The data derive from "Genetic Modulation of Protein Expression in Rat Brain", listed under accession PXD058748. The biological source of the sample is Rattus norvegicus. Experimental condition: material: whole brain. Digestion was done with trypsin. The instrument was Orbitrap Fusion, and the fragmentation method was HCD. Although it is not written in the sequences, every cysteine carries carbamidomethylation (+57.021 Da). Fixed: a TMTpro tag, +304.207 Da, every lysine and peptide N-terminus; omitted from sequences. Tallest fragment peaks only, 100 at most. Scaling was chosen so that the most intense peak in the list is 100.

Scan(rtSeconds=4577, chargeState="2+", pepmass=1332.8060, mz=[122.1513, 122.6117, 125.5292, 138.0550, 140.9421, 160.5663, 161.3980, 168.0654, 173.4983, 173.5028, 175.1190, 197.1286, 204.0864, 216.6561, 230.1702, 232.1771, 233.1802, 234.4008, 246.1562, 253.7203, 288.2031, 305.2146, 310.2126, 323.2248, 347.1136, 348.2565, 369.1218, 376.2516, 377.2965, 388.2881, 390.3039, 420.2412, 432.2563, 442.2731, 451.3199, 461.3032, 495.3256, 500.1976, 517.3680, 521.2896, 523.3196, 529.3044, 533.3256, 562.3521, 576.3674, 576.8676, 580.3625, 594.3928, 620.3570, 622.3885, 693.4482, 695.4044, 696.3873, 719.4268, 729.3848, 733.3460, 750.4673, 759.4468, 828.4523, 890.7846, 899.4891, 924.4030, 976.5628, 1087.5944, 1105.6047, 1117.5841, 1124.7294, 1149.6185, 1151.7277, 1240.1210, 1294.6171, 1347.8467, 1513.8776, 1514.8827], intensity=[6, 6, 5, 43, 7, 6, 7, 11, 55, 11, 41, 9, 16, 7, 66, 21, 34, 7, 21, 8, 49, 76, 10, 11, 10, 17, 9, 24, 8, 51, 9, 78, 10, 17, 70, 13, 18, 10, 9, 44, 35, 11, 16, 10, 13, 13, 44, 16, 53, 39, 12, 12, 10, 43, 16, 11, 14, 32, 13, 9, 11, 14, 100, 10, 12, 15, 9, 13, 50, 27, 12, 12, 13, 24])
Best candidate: DTVVKPVIVEPEGIEK
How sure: 0.99
Intensity explained: 40%
Order taken from the database: P6-V7, I8-V9, P11-E12
Fragment assignments: 305.2146: cleaved tag; 310.2126: internal-PVI; 420.2412: b1; 451.3199: y1; 521.2896: b2; 562.3521: y2-H2O; 580.3625: y2; 620.3570: b3; 693.4482: y3; 719.4268: b4; 750.4673: y4; 976.5628: y6; 1087.5944: y7-H2O; 1105.6047: y7; 1151.7277: b5; 1347.8467: b7; 1513.8776: y11; 1514.8827: y11 isotope